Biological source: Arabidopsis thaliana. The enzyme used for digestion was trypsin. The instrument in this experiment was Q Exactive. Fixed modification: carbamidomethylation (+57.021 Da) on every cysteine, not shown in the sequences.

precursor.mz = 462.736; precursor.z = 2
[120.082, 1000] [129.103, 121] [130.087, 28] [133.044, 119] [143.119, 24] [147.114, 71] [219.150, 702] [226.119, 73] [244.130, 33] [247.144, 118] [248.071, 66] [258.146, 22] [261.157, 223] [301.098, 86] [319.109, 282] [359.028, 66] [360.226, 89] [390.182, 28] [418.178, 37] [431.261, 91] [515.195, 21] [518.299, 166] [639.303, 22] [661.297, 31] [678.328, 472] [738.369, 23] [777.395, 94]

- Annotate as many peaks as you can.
  y(1)+ +K (147.114), y(2)+ +N (261.157), y(3)+ +V (360.226), y(4)+ +A (431.261), y(5)+ +S (518.299), y(6)+ +C (678.328), y(7)+ +V (777.395), b(2)+ +FV (247.144), y(1)-H2O+ (129.103), y(1)-NH3+ (130.087), y(2)-NH3+ (244.130), y(6)-NH3+ (661.297), a(2)+ (219.150), internal CS (248.071), internal SAV (258.146), internal CSA-H2O (301.098), internal CSA (319.109), internal VCSA (418.178), imm F (120.082), imm C(cam) (133.044)

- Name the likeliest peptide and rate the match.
  1. FVCSAVNK (99%)

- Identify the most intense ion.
  What appears at m/z 120.082 is imm F, namely the immonium ion of phenylalanine.

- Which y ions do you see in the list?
  y1, y2, y3, y4, y5, y6 and y7.

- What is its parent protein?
  Fructose-1,6-bisphosphatase, cytosolic (CYFBP, Q9MA79), residues 46 to 53 (shared; other genes: 1).